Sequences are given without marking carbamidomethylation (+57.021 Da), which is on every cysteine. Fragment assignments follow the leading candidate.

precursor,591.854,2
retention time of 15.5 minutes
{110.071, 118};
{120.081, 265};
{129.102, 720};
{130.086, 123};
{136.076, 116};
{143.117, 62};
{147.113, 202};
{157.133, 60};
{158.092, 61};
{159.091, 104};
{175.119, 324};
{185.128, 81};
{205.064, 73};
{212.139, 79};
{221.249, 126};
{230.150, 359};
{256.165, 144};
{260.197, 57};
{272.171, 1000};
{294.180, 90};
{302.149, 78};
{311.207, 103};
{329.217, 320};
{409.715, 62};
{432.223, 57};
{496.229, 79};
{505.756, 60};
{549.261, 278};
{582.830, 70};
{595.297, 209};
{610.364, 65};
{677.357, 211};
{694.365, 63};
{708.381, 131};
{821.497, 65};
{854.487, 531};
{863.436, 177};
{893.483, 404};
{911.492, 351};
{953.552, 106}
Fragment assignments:
110.071: immonium H
120.081: immonium F
129.102: y1-H2O
130.086: y1-NH3
147.113: y1
212.139: b2-H2O
230.150: b2
260.197: y2
311.207: b3-H2O
329.217: b3
496.229: internal PFHN
595.297: internal PFHNV
610.364: y5
708.381: internal PFHNVI
854.487: y7
953.552: y8
Candidates: {"TKVPFHNVIK": "very strong, 99%"}
Formula: C56H91N15O13
Theoretical neutral mass: 1181.6921 Da
Bonds covered: 5 of 9
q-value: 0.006

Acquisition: Conditions of this sample: organism: Homo sapiens; material: ancient dental calculus; protein fraction: insoluble (GuHCl). The protease here was trypsin.